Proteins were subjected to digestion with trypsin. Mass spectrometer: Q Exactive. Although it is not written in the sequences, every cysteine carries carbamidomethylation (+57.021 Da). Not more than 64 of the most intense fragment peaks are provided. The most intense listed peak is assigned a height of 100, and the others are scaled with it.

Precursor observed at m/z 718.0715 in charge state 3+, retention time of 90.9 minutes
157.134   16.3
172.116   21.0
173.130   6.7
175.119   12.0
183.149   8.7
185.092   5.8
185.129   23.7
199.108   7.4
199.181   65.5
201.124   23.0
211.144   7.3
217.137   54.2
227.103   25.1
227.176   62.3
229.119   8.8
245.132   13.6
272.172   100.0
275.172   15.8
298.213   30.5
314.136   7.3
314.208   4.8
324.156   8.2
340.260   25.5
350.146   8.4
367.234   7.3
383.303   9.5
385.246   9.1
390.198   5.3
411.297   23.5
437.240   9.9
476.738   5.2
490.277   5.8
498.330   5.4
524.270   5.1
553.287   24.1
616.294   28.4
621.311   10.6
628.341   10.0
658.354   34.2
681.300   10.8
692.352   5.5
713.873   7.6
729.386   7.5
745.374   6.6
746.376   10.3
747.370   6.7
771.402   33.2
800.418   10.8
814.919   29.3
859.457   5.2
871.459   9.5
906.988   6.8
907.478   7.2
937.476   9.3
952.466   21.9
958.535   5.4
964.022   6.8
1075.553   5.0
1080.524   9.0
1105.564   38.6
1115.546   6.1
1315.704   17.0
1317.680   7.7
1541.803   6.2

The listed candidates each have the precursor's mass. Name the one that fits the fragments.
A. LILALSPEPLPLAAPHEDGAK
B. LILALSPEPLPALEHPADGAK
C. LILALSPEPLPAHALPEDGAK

The answer is C, LILALSPEPLPAHALPEDGAK. Matched b and y ions per candidate: 14 for A, 15 for B and 18 for C.

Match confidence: 0.99
Annotation: 157.134 LA-CO internal; 183.149 PL-CO internal; 185.092 SP internal; 185.129 LA internal; 199.108 PE-CO internal; 199.181 a2; 201.124 y2-NH3; 211.144 PL internal; 227.103 PE internal; 227.176 b2; 275.172 y3; 298.213 ILA internal; 314.136 SPE internal; 324.156 PEP internal; 340.260 b3; 383.303 a4; 385.246 LALS internal; 390.198 y4; 411.297 b4; 437.240 PEPL internal; 490.277 PAHAL internal; 553.287 y11++; 616.294 y6; 658.354 y13++; 713.873 y14-H2O++; 729.386 y7; 771.402 y15++; 800.418 y8; 814.919 y16++; 871.459 y17++; 906.988 y18++; 937.476 y9; 1105.564 y11; 1315.704 y13; 1541.803 y15